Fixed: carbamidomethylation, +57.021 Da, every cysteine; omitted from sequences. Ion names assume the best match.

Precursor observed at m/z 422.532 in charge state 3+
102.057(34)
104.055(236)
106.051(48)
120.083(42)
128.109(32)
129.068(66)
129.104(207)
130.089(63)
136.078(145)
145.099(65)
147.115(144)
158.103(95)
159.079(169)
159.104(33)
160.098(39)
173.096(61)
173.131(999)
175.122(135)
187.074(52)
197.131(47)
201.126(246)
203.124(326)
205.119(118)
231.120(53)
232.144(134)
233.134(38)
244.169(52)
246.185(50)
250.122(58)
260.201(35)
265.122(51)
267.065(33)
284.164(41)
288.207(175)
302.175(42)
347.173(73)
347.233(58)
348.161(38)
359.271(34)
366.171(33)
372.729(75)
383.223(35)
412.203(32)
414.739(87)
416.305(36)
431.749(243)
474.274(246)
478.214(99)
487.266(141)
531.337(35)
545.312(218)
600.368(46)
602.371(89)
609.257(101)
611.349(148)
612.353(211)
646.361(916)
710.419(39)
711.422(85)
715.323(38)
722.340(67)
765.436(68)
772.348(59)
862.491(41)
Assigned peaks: 175.122 [y1 +R], 232.144 [y2 +G], 347.173 [y3 +D], 478.214 [y4 +M], 609.257 [y5 +M], 722.340 [y6 +L], 187.074 [b2 +DA], 159.079 [a2], 104.055 [imm M]
Candidate: DANDKLMMDGR
Probability: 90%
Alternative assignments: none close
Chemical formula: C49H84N16O19S2 | Monoisotopic mass: 1264.5540 Da | Explained intensity: 14% | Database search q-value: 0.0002 | Neutral mass: 1264.574 Da

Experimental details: Sample conditions: material: bacterial cells; medium: meat simulation medium; time: exponential growth phase. Protease used: trypsin. MS2 spectra: HCD, acquired on Q Exactive HF-X.